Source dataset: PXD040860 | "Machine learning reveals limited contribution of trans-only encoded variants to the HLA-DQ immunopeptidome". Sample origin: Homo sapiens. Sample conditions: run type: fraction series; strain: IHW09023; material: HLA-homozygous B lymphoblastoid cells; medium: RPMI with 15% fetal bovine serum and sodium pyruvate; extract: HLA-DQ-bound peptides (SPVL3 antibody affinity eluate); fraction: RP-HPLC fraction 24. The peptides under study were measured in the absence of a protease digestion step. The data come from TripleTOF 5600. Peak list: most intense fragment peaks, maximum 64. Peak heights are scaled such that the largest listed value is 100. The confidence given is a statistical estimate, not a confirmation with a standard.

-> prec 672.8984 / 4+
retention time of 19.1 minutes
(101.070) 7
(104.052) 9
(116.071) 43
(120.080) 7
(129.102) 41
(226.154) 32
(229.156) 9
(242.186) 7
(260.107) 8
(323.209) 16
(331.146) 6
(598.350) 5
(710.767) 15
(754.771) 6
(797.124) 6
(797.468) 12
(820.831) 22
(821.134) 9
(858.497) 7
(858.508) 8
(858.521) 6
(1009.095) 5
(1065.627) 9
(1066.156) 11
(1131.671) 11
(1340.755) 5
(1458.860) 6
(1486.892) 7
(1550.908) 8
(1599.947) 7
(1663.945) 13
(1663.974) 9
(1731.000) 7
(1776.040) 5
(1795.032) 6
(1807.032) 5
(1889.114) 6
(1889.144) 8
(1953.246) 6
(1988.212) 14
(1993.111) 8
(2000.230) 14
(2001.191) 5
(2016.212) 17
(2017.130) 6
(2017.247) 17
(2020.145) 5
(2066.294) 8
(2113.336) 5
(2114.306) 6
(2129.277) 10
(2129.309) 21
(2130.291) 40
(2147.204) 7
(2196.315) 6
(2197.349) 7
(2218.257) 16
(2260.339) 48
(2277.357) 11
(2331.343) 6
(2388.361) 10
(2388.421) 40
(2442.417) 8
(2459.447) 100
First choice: KLPKPPKPVSKM(ox)RMATPLLMQALP
Confidence: low
Close rivals: KLPKPPKPVSKMRM(ox)ATPLLMQALP, low
Source protein: HLA class II histocompatibility antigen gamma chain (CD74, P04233); Position in protein: 96-119; Organism: Homo sapiens
Marked peaks (first sequence):
(101.070) 7 = immonium Q
(104.052) 9 = immonium M
(116.071) 43 = y1
(120.080) 7 = unassigned
(129.102) 41 = unassigned
(226.154) 32 = unassigned
(229.156) 9 = y2
(242.186) 7 = b2
(260.107) 8 = unassigned
(323.209) 16 = int. PKP
(331.146) 6 = int. MQA
(598.350) 5 = unassigned
(710.767) 15 = b19³⁺
(754.771) 6 = unassigned
(797.124) 6 = b21³⁺
(797.468) 12 = b21³⁺ 13C
(820.831) 22 = b22³⁺
(821.134) 9 = unassigned
(858.497) 7 = b23³⁺
(858.508) 8 = unassigned
(858.521) 6 = unassigned
(1009.095) 5 = b18²⁺
(1065.627) 9 = b19²⁺
(1066.156) 11 = unassigned
(1131.671) 11 = unassigned
(1340.755) 5 = unassigned
(1458.860) 6 = unassigned
(1486.892) 7 = b13-NH3
(1550.908) 8 = unassigned
(1599.947) 7 = unassigned
(1663.945) 13 = unassigned
(1663.974) 9 = unassigned
(1731.000) 7 = unassigned
(1776.040) 5 = unassigned
(1795.032) 6 = unassigned
(1807.032) 5 = b16
(1889.114) 6 = unassigned
(1889.144) 8 = unassigned
(1953.246) 6 = unassigned
(1988.212) 14 = unassigned
(1993.111) 8 = unassigned
(2000.230) 14 = b18-NH3
(2001.191) 5 = unassigned
(2016.212) 17 = unassigned
(2017.130) 6 = b18
(2017.247) 17 = unassigned
(2020.145) 5 = unassigned
(2066.294) 8 = unassigned
(2113.336) 5 = unassigned
(2114.306) 6 = unassigned
(2129.277) 10 = unassigned
(2129.309) 21 = unassigned
(2130.291) 40 = b19
(2147.204) 7 = unassigned
(2196.315) 6 = unassigned
(2197.349) 7 = unassigned
(2218.257) 16 = unassigned
(2260.339) 48 = unassigned
(2277.357) 11 = unassigned
(2331.343) 6 = unassigned
(2388.361) 10 = unassigned
(2388.421) 40 = unassigned
(2442.417) 8 = b22-H2O
(2459.447) 100 = unassigned